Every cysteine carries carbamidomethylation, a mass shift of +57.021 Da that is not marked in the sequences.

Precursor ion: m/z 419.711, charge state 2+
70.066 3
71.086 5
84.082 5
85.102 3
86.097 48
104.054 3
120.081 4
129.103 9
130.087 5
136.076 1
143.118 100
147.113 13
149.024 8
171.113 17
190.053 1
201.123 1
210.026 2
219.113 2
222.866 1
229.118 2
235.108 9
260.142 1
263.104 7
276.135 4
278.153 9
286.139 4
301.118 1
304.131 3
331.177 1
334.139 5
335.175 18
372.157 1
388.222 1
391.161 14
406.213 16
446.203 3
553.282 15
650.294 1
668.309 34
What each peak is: 147.113 -> y(1) +K | 278.153 -> y(2) +M | 335.175 -> y(3) +G | 406.213 -> y(4) +A | 553.282 -> y(5) +F | 668.309 -> y(6) +D | 171.113 -> b(2) +GL | 286.139 -> b(3) +D | 129.103 -> y(1)-H2O | 130.087 -> y(1)-NH3 | 260.142 -> y(2)-H2O | 650.294 -> y(6)-H2O | 143.118 -> a(2) | 201.123 -> internal-LD-CO | 219.113 -> internal-FA | 229.118 -> internal-LD | 235.108 -> internal-DF-CO | 263.104 -> internal-DF | 276.135 -> internal-FAG | 334.139 -> internal-DFA | 391.161 -> internal-DFAG | 84.082 -> immonium K-NH3 | 86.097 -> immonium L/I | 104.054 -> immonium M | 120.081 -> immonium F
Putative IDs:
- GLDFAGMK: very strong, 99%
Modifications: none; Calculated mass: 837.4055 Da; Matched intensity: 91%; Bonds covered: 6 of 7; Neutral mass: 837.407 Da; Order not shown by the fragments: G1-L2

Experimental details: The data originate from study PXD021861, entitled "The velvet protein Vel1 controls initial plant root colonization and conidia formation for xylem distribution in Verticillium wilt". The specimen is from Verticillium dahliae JR2. Conditions of this sample: strain: JR2; material: mycelium; medium: potato dextrose medium; time: 72 h growth; extract: GFP-Trap affinity pull-down. For digestion, trypsin was used. Run on Q Exactive HF. These are deconvoluted peaks, so an ion of higher charge, the precursor included, can appear at its 1+ m/z.